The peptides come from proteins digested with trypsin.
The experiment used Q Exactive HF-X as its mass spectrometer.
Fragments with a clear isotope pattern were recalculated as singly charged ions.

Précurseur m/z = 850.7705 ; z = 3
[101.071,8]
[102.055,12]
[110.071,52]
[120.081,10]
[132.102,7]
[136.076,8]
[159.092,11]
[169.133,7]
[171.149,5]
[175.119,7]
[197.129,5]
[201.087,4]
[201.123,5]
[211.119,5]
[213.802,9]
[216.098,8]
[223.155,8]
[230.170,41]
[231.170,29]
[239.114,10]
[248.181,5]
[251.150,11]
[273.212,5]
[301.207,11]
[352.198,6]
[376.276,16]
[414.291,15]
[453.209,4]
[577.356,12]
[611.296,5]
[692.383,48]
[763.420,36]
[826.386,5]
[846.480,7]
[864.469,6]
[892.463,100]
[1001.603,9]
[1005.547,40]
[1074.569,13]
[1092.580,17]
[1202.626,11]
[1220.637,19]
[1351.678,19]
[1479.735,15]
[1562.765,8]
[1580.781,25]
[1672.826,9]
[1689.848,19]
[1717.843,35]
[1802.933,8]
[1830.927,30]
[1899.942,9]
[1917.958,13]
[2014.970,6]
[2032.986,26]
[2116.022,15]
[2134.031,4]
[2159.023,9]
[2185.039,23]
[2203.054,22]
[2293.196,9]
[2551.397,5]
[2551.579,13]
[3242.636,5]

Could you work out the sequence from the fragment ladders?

Precursor at m/z 850.7705 and 3+, hence neutral mass 2549.290 Da.

b series | from N-terminus | start H+ (1.007):
b1 301.207: +300.200 = A with the terminal +229.16
b2 414.291: +113.084 = L/I
b3 577.356: +163.065 = Y
b4 692.383: +115.027 = D
b5 763.420: +71.037 = A
b6 892.463: +129.043 = E
b7 1005.547: +113.084 = L/I
b8 1092.580: +87.033 = S
b9 1220.637: +128.057 = Q
b10 1351.678: +131.041 = M
b11 1479.735: +128.057 = Q
b12 1580.781: +101.046 = T
b13 1717.843: +137.062 = H
b14 1830.927: +113.084 = L/I
b15 1917.958: +87.031 = S
b16 2032.986: +115.028 = D
b17 2134.031: +101.045 = T
Spacing between the final b ion and MH+ minus water: 398.26 = a gap that this step does not resolve

That gives (tmt)-ALYDAELSQMQTHLSDT[398.26]; these steps do not settle the rest. L stands for leucine or isoleucine, which have the same mass.

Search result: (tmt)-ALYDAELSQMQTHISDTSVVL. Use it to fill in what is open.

The gap of 398.26 is SVVL, calculated 398.253.
Calculated mass 2549.289 Da; observed 2549.290 Da.

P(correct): 99%
Explained peaks:
- b6+, 892.463
- imm(H), 110.071
- b4+, 692.383
- intact tag, 230.170
- b7+, 1005.547
- b5+, 763.420
- b13+, 1717.843
- b14+, 1830.927
- y2+, 231.170
- b16+, 2032.986
- b12+, 1580.781
- b18-H2O+, 2203.054
- b10+, 1351.678
- b9+, 1220.637
- a13+, 1689.848
- b8+, 1092.580
- b17-H2O+, 2116.022
- b11+, 1479.735
- b2+, 414.291
- b15+, 1917.958
- b8-H2O+, 1074.569
- b3+, 577.356
- imm(E), 102.055
- b1+, 301.207
- b9-H2O+, 1202.626
- HI internal, 251.150
- TH internal, 239.114
- b15-H2O+, 1899.942
- imm(Q), 101.071
- imm(Y), 136.076
- HI-CO internal, 223.155
- a14+, 1802.933
- b12-H2O+, 1562.765
- SQ internal, 216.098
- y1+, 132.102
- a6+, 864.469
- THI internal, 352.198
- b16-H2O+, 2014.970
- LS internal, 201.123
- a1+, 273.212
- TH-CO internal, 211.119
- HISD internal, 453.209
- b17+, 2134.031
- AE internal, 201.087